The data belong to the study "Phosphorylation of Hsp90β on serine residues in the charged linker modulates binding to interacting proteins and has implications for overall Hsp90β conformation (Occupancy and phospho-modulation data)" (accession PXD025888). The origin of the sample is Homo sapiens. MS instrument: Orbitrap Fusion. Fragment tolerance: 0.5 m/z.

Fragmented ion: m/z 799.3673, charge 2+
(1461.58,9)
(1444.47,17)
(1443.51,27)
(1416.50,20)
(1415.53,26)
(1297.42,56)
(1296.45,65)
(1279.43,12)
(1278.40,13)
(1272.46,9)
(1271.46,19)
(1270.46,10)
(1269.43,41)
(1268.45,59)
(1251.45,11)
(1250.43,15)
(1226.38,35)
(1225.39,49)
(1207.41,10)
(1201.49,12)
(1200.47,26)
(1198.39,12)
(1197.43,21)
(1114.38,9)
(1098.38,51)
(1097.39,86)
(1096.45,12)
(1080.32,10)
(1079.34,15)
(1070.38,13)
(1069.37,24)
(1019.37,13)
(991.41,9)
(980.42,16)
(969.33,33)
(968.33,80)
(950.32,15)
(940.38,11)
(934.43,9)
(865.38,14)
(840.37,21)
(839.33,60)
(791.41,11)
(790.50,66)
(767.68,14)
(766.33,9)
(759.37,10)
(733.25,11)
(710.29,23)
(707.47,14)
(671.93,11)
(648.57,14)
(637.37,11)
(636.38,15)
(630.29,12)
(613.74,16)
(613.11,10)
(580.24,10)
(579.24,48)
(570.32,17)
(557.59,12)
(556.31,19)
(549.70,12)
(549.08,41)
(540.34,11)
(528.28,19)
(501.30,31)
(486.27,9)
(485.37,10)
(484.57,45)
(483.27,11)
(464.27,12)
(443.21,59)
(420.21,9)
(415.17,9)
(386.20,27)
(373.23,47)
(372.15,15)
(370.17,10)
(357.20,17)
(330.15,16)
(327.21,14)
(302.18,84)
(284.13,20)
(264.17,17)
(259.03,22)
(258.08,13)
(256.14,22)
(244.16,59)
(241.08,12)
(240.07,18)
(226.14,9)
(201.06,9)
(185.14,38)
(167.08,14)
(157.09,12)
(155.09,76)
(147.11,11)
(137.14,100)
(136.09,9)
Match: R(+10.01)PAEDMEEEQAFK(+8.01), 99%
Modifications: a heavy SILAC label on R1 and a heavy SILAC label on K13; Monoisotopic mass: 1596.7209 Da; Precursor mass error: -0.5 ppm; Explained intensity: 56%; Bond coverage: 10 of 12; Source protein: Heterogeneous nuclear ribonucleoprotein K (HNRNPK, P61978); Protein positions: 22-34; Protein's organism: Homo sapiens; Precursor neutral mass: 1596.720 Da; Order not fixed by the main ion series: R1-P2, A3-E4
Annotation: 137.14: y1-H2O, 1097.39: b9, 302.18: y2, 968.33: b8, 155.09: y1, 790.50: prec-H2O++, 1296.45: b11, 839.33: b7, 1297.42: b11 13C, 1098.38: b9 13C, 1225.39: b10, 579.24: b5, 373.23: y3, 484.57: b8++, 1226.38: b10 13C, 969.33: b8 13C, 501.30: y4, 1443.51: b12, 1415.53: a12, 1069.37: a9, 710.29: b6, 840.37: b7 13C, 1197.43: a10, 284.13: y2-H2O, 1444.47: b12 13C, 264.17: b2, 1079.34: b9-H2O, 950.32: b8-H2O, 1019.37: y8, 1278.40: b11-H2O, 464.27: b4, 630.29: y5, 483.27: y4-H2O, 940.38: a8, 580.24: b5 13C, 1080.32: b9-H2O 13C, 759.37: y6, 1207.41: b10-H2O